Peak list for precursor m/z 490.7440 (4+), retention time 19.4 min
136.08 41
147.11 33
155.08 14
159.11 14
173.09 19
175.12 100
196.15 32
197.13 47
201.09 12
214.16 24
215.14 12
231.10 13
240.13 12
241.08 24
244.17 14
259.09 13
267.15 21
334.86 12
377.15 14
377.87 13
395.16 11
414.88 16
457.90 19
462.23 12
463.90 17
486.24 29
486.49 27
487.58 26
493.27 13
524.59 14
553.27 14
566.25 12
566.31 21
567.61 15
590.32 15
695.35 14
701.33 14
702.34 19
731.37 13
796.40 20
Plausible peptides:
#1 QLEEAEEEATRANASRR, probable, 90%
Molecular formula: C77H130N28O32
Monoisotopic mass: 1958.9406 Da
Error: +3.2 ppm
Explained intensity: 36%
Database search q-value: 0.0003
Measured neutral mass: 1958.947 Da
Order not fixed by the main ion series: Q1-E4, A9-R16
Labelled peaks:
- 175.12: y1+
- 214.16: a2+
- 334.86: y9+++
- 377.87: y10+++
- 463.90: y12+++
- 486.24: precursor-H2O++++
- 486.49: precursor-NH3++++
- 487.58: y13+++
- 493.27: y9-NH3++
- 566.31: y10++
- 695.35: y12++

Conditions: Species sampled: Homo sapiens. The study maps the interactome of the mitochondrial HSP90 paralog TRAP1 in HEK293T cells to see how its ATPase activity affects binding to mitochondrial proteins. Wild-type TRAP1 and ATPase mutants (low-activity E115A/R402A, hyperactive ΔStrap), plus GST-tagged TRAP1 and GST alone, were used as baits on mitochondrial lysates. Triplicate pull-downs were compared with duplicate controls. Protease used: trypsin. MS/MS on Q Exactive, fragmentation by HCD.